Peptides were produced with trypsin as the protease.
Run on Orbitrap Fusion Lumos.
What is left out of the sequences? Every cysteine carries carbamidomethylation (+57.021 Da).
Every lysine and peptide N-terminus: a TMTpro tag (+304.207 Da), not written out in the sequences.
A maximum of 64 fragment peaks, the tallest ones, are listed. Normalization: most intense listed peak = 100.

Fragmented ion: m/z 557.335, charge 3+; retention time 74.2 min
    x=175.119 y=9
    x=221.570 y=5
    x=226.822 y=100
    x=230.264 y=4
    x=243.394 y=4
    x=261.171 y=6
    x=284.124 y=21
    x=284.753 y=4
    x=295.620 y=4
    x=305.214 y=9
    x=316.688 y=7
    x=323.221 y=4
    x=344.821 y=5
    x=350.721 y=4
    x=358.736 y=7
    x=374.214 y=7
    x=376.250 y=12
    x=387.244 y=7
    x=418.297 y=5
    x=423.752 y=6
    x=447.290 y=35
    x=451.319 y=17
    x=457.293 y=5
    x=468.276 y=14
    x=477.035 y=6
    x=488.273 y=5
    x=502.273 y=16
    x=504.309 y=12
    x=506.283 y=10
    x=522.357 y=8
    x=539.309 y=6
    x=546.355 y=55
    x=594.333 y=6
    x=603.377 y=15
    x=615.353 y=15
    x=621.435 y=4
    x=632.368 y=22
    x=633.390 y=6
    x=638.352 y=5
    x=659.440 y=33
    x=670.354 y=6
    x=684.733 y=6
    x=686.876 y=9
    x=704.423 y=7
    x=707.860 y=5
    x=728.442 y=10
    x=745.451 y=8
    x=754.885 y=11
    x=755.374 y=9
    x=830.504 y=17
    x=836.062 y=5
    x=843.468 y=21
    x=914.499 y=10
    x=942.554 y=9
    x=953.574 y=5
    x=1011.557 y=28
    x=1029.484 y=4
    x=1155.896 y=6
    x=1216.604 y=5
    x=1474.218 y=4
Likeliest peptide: AAVLPAN[Deamidated]LIQAQR [high, 99%]
Chemical formula: C68[13C]7H129N19[15N]2O21; Share of listed intensity explained: 43%; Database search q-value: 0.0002; Measured neutral mass: 1668.983 Da; Order taken from the database: A11-Q12
Assignments:
mz,ion
175.119,y1
284.124,int PAN[Deamidated]
305.214,tag ion
374.214,y3
376.250,b1
447.290,b2
502.273,y4
506.283,y9²⁺
546.355,b3
615.353,y5
638.352,int PAN[Deamidated]LIQ
659.440,b4
728.442,y6
843.468,y7
914.499,y8
942.554,b7
1011.557,y9